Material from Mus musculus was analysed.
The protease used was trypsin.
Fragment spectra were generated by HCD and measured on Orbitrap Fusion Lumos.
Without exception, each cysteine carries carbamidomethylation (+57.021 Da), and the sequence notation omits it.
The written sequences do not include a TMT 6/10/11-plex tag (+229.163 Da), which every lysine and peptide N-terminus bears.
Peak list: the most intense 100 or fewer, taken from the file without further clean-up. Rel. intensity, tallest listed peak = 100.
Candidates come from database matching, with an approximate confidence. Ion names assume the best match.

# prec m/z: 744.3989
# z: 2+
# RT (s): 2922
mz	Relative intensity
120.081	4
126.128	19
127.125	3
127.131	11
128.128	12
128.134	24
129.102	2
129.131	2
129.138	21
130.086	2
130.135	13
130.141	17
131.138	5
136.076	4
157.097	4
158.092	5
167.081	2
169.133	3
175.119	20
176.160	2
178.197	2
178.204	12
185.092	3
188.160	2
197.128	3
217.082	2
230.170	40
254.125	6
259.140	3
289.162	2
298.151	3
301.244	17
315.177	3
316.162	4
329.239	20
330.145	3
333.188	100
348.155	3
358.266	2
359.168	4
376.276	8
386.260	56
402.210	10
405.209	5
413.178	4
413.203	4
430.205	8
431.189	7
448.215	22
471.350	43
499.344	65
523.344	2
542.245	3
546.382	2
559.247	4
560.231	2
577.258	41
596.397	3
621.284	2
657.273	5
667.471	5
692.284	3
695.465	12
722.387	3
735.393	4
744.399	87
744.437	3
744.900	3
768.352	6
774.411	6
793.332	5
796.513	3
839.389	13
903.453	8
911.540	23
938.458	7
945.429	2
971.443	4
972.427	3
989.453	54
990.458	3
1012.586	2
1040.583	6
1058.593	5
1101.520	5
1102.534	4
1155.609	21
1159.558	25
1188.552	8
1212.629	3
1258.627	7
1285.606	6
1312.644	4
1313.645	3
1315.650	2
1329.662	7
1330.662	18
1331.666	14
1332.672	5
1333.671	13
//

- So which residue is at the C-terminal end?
  R, arginine.

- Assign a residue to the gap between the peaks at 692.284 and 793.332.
  A gap of 101.048 fits threonine (T), residue mass 101.048.

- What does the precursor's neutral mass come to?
  Subtract 1.00728 from the m/z and multiply the result by 2: 1486.783 Da.

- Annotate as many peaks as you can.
  reporter at 126.13, reporter at 127.13, reporter at 127.13, reporter at 128.13, reporter at 128.13, reporter at 129.13, reporter at 129.14, reporter at 130.14, reporter at 130.14, reporter at 131.14, y1-NH3+ at 158.09, internal PV-CO at 169.13, y1+ at 175.12, internal PV at 197.13, internal TD at 217.08, tag ion at 230.17, y2-NH3+ at 259.14, a1+ at 301.24, y3-H2O+ at 315.18, y3-NH3+ at 316.16, b1+ at 329.24, y3+ at 333.19, a2+ at 358.27, b2+ at 386.26, internal PVTD at 413.20, y4-H2O+ at 430.21, y4-NH3+ at 431.19, y4+ at 448.22, a3+ at 471.35, b3+ at 499.34, internal PVTDE at 542.25, y5-H2O+ at 559.25, y5-NH3+ at 560.23, y5+ at 577.26, b4+ at 596.40, internal PVTDEN(deam) at 657.27, a5+ at 667.47, y6+ at 692.28, b5+ at 695.47, precursor-H2O++ at 735.39, precursor++ at 744.40, precursor++ M+1 at 744.90, y7+ at 793.33, b6+ at 796.51, b7+ at 911.54, y9-H2O+ at 971.44, y9-NH3+ at 972.43, y9+ at 989.45, y9+ M+1 at 990.46, a8+ at 1012.59, b8+ at 1040.58, b9+ at 1155.61, y11+ at 1159.56, b10+ at 1212.63

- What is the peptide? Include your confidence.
  VGIPVTDEN(deam)GTR
Est. probability: 99%

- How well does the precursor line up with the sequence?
  By calculation the m/z is 744.3988, which means an error of +0.1 ppm.